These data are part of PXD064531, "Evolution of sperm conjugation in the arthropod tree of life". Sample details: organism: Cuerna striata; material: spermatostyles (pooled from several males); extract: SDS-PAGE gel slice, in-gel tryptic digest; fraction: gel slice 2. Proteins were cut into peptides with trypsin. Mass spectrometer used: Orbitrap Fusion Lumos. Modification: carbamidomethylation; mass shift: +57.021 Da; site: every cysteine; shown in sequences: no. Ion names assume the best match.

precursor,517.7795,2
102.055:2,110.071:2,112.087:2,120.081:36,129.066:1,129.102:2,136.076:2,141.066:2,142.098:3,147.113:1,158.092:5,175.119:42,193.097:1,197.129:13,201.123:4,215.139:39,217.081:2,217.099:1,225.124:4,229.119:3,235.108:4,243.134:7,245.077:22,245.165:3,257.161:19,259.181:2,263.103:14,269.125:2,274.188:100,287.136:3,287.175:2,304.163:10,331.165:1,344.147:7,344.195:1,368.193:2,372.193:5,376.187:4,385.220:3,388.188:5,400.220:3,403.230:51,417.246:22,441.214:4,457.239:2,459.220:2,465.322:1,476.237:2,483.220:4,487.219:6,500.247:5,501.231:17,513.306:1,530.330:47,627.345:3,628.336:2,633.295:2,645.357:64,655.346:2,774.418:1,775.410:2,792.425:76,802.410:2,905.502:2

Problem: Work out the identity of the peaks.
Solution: 175.119 [y1], 304.163 [y2], 417.246 [y3], 530.330 [y4], 645.357 [y5], 792.425 [y6], 905.502 [y7], 243.134 [b2], 158.092 [y1-NH3], 287.136 [y2-NH3], 400.220 [y3-NH3], 513.306 [y4-NH3], 627.345 [y5-H2O], 628.336 [y5-NH3], 774.418 [y6-H2O], 225.124 [b2-H2O], 372.193 [b3-H2O], 487.219 [b4-H2O], 102.055 [a1], 215.139 [a2], 201.123 [internal DL-CO], 229.119 [internal DL], 235.108 [internal FD-CO], 263.103 [internal FD], 376.187 [internal LFD], 112.087 [imm(R-NH3)], 120.081 [imm(F)]

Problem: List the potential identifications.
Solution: ELFDLLER
Chance of being right: 99%

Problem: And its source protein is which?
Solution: Uncharacterized protein (g.31314, A0A1B6F7J5, Cuerna arida), residues 193 to 200.

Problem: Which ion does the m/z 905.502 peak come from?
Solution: m/z: 905.502 | Ion: y7 | Description: the last 7 residues (LFDLLER), charge 1+